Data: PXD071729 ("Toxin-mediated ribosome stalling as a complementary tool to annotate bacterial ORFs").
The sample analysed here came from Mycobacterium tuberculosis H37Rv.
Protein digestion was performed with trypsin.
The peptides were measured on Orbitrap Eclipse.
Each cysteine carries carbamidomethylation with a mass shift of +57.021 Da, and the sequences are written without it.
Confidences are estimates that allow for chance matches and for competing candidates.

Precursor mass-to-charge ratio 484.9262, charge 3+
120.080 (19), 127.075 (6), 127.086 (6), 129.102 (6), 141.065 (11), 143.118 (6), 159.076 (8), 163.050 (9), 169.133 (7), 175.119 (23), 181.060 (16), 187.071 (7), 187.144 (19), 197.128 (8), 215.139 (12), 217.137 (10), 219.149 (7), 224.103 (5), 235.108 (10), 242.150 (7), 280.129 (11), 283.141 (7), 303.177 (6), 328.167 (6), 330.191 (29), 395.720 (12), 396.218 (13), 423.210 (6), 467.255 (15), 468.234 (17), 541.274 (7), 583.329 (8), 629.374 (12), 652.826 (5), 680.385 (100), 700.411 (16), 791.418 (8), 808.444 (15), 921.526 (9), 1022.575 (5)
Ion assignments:
680.385  y6
175.119  y1
187.144  int LT-28
808.444  y7
396.218  y7-18^2 iso1
395.720  y7-18^2
215.139  int LT
921.526  y8
583.329  y5
791.418  y7-17
159.076  a2
197.128  int PV
169.133  int PV-28
187.071  b2
242.150  int LQ
1022.575  y9
Candidate peptides:
- ADMLTLQPVTAHR 0.99
Formula: C62H105N19O19S; Monoisotopic mass: 1451.7555 Da; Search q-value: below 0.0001; Protein: Molybdopterin molybdenumtransferase 2 (moaE2, P9WJQ5); Residues the ladder does not order: A1-D2, M3-L4, V9-H12